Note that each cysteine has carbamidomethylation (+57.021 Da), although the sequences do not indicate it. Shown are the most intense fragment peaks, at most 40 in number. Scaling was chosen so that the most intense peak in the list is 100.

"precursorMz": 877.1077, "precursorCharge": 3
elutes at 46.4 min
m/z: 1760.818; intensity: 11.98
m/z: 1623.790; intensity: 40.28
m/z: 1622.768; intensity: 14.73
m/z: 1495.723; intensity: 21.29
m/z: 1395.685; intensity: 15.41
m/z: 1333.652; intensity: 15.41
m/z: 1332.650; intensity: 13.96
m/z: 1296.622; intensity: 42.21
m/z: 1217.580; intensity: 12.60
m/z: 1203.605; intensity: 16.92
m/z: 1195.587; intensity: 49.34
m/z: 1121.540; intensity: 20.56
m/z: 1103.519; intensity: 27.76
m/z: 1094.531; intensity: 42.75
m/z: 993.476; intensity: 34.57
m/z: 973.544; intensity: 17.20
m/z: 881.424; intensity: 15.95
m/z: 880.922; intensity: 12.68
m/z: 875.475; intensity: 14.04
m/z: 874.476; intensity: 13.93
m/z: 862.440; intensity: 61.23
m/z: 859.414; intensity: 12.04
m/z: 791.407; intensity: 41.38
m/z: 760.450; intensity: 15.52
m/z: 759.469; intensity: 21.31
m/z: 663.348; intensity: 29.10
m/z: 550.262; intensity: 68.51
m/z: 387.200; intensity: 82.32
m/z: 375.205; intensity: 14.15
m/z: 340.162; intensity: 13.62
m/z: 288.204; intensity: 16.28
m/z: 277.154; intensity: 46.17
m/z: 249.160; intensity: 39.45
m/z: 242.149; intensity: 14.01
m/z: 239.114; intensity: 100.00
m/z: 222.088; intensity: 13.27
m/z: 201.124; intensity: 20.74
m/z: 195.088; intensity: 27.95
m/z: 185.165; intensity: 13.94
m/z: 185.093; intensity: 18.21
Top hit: YILQGTDWGSIVTTTMAQLYPDR 0.99
Modifications: none; Precursor mass error: +4.5 ppm; Neutral mass: 2628.301 Da; Order not fixed by the main ion series: Y1-I2, L3-D7, W8-S10, A17-Q18, P21-R23
Labelled peaks:
mz,ion
201.124,internal SI
242.149,internal LQ
249.160,a2
277.154,b2
387.200,y3
550.262,y4
663.348,y5
791.407,b7
862.440,y7
993.476,y8
1094.531,y9
1103.519,b10-H2O
1121.540,b10
1195.587,y10
1217.580,b11-NH3
1296.622,y11
1395.685,y12

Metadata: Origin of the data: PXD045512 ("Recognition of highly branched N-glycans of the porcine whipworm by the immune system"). The sample is from Trichuris suis. Protease used: trypsin. Mass spectrometer: Q Exactive.